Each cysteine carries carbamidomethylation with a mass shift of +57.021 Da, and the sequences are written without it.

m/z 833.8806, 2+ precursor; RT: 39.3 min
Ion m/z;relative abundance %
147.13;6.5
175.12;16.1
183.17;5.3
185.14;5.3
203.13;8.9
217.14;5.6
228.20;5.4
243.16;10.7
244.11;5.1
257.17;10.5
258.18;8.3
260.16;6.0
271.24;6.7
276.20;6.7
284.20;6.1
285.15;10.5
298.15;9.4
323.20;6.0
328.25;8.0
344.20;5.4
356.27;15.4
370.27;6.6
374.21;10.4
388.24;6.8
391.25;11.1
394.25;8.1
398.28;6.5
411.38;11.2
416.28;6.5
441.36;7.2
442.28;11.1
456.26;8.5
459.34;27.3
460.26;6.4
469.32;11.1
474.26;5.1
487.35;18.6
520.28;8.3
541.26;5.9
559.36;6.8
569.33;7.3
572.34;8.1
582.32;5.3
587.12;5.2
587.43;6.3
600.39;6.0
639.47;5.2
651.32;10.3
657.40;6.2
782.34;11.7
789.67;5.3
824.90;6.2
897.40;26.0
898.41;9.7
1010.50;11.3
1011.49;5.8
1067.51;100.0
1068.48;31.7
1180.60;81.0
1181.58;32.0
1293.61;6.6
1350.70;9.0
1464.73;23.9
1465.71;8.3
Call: AMGGGILGIDMMEDEK [99%]
Molecular formula: C68H115N17O25S3 | Share of listed intensity explained: 73% | Cleavages seen: 14 of 15 | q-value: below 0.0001 | Protein match: Lysine biosynthesis enzyme LysX (Nmar_1288, A9A1K5) | Order not shown by the fragments: A1-M2
Assignments: 1067.51 = y(9), 1180.60 = y(10), 1181.58 = y(10) M+1, 1068.48 = y(9) M+1, 459.34 = a(6), 897.40 = y(7), 1464.73 = y(14), 487.35 = b(6), 175.12 = a(2), 356.27 = b(5)-H2O, 782.34 = y(6), 1010.50 = y(8), 469.32 = b(6)-H2O, 391.25 = y(3), 243.16 = b(3)-NH3, 374.21 = b(5), 651.32 = y(5), 898.41 = y(7) M+1, 1350.70 = y(12), 203.13 = b(2), 520.28 = y(4), 1465.71 = y(14) M+1, 572.34 = a(7), 276.20 = y(2), 1293.61 = y(11), 147.13 = y(1), 657.40 = b(8), 824.90 = prec-H2O²⁺, 600.39 = b(7), 260.16 = b(3), 1011.49 = y(8) M+1, 185.14 = b(2)-H2O, 582.32 = b(7)-H2O, 639.47 = b(8)-H2O

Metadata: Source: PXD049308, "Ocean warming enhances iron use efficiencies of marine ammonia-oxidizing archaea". Biological source: Nitrosopumilus maritimus SCM1. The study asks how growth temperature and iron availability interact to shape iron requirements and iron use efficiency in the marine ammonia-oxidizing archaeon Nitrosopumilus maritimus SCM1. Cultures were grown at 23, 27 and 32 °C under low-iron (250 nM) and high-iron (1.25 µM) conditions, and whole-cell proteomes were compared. Mid-exponential cells; proteins extracted by modified bead-beating method, trypsin digested; LC-MS/MS on Dionex nanoLC coupled to Thermo Orbitrap Fusion. Sample details: strain: SCM1; material: whole cells; medium: trace metal clean medium with 1 mM ammonia. Proteolytic enzyme: trypsin. Instrument = Orbitrap Fusion. Fragment masses are of low resolution, good to about 0.5 m/z.